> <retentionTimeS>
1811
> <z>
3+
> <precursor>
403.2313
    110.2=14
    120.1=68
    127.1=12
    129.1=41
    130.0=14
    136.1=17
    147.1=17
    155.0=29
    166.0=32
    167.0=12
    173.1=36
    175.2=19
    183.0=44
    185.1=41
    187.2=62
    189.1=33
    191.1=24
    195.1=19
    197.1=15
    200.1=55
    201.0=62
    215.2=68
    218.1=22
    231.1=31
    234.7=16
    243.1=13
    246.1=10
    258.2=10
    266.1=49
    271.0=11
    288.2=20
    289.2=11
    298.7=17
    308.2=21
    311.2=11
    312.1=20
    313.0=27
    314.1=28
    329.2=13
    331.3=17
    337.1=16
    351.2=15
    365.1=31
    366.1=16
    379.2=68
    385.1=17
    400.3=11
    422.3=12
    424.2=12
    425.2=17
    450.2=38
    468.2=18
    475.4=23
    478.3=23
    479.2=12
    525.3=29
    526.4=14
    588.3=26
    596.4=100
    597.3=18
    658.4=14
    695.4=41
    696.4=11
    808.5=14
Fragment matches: [(110.2, "imm. H"), (129.1, "y(1)-H2O+"), (147.1, "y(1)+"), (200.1, "b(2)+"), (218.1, "y(2)+"), (243.1, "a(3)+"), (271.0, "b(3)+"), (298.7, "y(6)++"), (331.3, "y(3)+"), (400.3, "b(4)+"), (450.2, "y(4)-H2O+"), (468.2, "y(4)+"), (525.3, "y(5)+"), (596.4, "y(6)+"), (597.3, "y(6)+ iso1"), (695.4, "y(7)+"), (696.4, "y(7)+ iso1"), (808.5, "y(8)+")]
Shortlist:
* AQAELVAGHIAK - 99%
Modifications: none
Elemental formula: C53H90N16O16
Backbone bonds with an ion: 10 of 11
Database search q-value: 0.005

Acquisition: The study's record names Rhizobium sp. Leaf68 and Sphingomonas sp. Leaf257. Protease used: trypsin. MS2 spectra: HCD, acquired on Orbitrap Fusion. Fragment m/z values are accurate only to about 0.5.